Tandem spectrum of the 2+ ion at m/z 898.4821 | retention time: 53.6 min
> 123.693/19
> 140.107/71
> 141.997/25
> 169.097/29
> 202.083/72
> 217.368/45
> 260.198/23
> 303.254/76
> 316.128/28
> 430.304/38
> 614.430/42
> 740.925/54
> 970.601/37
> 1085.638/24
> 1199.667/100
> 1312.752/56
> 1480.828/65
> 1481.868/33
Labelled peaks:
- int(PA), 169.097
- b2, 202.083
- y2, 260.198
- b3, 316.128
- y4, 430.304
- y5, 614.430
- y13²⁺, 740.925
- y8, 970.601
- y9, 1085.638
- y10, 1199.667
- y11, 1312.752
- y13, 1480.828
Rank 1: NSNPALNDNLEK[Propionyl]GLLK
Est. probability: 0.90
Mods: propionylation on K12
Theoretical neutral mass: 1794.9476 Da
Precursor mass error: +1.2 ppm
Matched intensity: 68%
Bonds covered: 9 of 15
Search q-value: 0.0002
Protein: Chloride intracellular channel protein 1 (CLIC1, O00299)
Measured neutral mass: 1794.950 Da

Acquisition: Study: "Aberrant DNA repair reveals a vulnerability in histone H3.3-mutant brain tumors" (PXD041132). Taxonomy: Homo sapiens. Digest: trypsin. Mass spectrometer: Q Exactive HF. Fragmentation method: HCD.